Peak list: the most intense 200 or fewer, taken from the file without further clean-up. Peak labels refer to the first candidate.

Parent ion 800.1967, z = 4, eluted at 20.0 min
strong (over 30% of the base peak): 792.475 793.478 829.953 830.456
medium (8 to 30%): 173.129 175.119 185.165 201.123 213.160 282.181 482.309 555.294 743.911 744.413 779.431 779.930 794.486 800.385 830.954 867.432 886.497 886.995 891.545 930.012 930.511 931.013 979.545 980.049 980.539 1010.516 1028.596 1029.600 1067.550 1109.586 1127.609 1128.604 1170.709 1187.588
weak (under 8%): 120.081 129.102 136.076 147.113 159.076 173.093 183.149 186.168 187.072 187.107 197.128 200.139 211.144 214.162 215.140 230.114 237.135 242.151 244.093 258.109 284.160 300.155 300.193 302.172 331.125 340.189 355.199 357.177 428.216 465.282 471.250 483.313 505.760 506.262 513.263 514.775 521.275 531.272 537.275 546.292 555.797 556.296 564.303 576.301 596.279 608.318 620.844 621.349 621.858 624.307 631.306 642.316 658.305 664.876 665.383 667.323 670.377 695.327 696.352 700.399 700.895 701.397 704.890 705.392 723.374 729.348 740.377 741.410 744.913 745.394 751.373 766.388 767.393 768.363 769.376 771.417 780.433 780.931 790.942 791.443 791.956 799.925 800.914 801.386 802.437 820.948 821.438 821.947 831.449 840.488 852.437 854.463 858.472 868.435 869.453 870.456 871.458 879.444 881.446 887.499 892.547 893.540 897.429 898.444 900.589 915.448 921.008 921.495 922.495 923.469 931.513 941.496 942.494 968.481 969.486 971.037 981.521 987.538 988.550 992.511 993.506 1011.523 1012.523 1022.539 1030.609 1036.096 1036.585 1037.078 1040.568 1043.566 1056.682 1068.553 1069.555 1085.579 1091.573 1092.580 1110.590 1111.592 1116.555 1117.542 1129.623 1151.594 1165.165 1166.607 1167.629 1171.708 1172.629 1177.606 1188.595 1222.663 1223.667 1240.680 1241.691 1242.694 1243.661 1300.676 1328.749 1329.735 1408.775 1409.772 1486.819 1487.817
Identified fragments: 175.119 (y1 +R), 482.309 (y4 +PPI), 792.475 (y8), 891.545 (y9 +V), 1028.596 (y10 +H), 1328.749 (y13 +SNV), 664.876 (y13++), 700.399 (y14++ +A), 1486.819 (y15 +S), 743.911 (y15++), 779.431 (y16++ +A), 829.953 (y17++ +T), 886.497 (y18++ +I), 930.012 (y19++ +S), 979.545 (y20++ +V), 1036.096 (y21++ +L), 213.160 (b2 +VL), 300.193 (b3 +S), 741.410 (b8), 870.456 (b9 +E), 941.496 (b10 +A), 1240.680 (b13 +SVL), 465.282 (y4-NH3), 820.948 (y17-H2O++), 821.438 (y17-NH3++), 921.008 (y19-H2O++), 921.495 (y19-NH3++), 971.037 (y20-NH3++), 282.181 (b3-H2O), 513.263 (b6-H2O), 1010.516 (b11-H2O), 1109.586 (b12-H2O), 1222.663 (b13-H2O), 1408.775 (b15-H2O), 1243.661 (b26-NH3++), 1300.676 (b28-NH3++), 185.165 (a2), 159.076 (int AS), 173.093 (int TA), 173.129 (int LS-CO), 183.149 (int PL-CO), 187.107 (int SV), 197.128 (int VP), 201.123 (int LS), 211.144 (int PL), 215.140 (int IT), 230.114 (int ASA), 237.135 (int VH), 284.160 (int SIT-H2O), 302.172 (int SIT), 340.189 (int PLE), 355.199 (int SGPL), 186.168 (a2 13C), 214.162 (b2 13C), 483.313 (y4 13C), 665.383 (y13++ 13C), 700.895 (y14++ 13C), 701.397 (y14++ 13C2), 744.413 (y15++ 13C), 744.913 (y15++ 13C2), 779.930 (y16++ 13C), 780.433 (y16++ 13C2), 780.931 (y16++ 13C3), 793.478 (y8 13C), 794.486 (y8 13C2), 830.456 (y17++ 13C), 830.954 (y17++ 13C2), 831.449 (y17++ 13C3), 871.458 (b9 13C), 886.995 (y18++ 13C), 887.499 (y18++ 13C2), 892.547 (y9 13C), 930.511 (y19++ 13C), 931.013 (y19++ 13C2), 931.513 (y19++ 13C3), 942.494 (b10 13C), 980.049 (y20++ 13C), 1011.523 (b11-H2O 13C), 1012.523 (b11-H2O 13C2), 1029.600 (y10 13C), 1030.609 (y10 13C2), 1110.590 (b12-H2O 13C), 1111.592 (b12-H2O 13C2), 1223.667 (b13-H2O 13C), 1241.691 (b13 13C), 1242.694 (b13 13C2), 1409.772 (b15-H2O 13C), 1487.817 (y15 13C)
Putative peptide: VLSSSGPLEASVLVSITASASNVHVPGGVPPIR [very strong]
PTMs: none; Calculated monoisotopic mass: 3196.7456 Da; Explained intensity: 63%; Bond coverage: 19 of 32; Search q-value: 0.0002
Another precursor seems to contribute: EGLLAEEINDVLER, charge 2, m/z 800.41; its peaks: 187.072 (b2), 300.155 (b3), 858.472 (y7), 969.486 (b9), 1116.555 (y9), 1187.588 (y10)

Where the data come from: Single run from the rat cardiomyoblast cell line H9c2, labelled GA. Digestion of the proteins employed trypsin. For these spectra the fragmentation method was HCD.